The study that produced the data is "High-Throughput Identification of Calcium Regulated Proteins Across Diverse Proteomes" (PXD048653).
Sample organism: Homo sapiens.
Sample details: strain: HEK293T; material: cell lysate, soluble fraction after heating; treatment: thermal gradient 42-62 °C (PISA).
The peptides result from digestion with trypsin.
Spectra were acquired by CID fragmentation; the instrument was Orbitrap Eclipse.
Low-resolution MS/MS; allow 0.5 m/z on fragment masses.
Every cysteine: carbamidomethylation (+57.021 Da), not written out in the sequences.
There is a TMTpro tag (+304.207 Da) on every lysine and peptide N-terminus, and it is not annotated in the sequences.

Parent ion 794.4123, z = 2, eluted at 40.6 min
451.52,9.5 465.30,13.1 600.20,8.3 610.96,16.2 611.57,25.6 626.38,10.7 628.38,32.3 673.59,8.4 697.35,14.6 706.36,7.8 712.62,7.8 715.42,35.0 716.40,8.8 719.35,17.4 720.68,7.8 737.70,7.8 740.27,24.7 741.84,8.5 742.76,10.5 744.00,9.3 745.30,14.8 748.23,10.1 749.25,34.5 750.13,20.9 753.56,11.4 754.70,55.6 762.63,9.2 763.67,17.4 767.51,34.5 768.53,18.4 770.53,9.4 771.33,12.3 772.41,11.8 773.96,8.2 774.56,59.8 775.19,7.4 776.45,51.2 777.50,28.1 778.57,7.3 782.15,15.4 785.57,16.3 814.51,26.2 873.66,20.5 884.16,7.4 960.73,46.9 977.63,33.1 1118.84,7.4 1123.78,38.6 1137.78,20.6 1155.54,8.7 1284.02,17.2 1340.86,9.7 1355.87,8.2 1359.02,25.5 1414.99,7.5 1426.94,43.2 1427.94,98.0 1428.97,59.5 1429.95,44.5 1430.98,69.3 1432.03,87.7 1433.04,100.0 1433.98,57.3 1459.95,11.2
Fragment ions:
451.52: y1 +K
611.57: y2 +C
774.56: y3 +Y
873.66: y4 +V
960.73: y5 +S
1123.78: y6 +Y
465.30: b1 +C
628.38: b2 +Y
715.42: b3 +S
814.51: b4 +V
977.63: b5 +Y
1137.78: b6 +C
697.35: b3-H2O
785.57: p-H2O++
716.40: b3 isotope
Ranked matches:
1) CYSVYCK (0.98)
Formula: C58[13C]14H112N12[15N]4O19S2; Calculated mass: 1586.8082 Da; Intensity explained: 25%; Protein match: Hydroxymethylglutaryl-CoA synthase, cytoplasmic (HMGCS1, Q01581)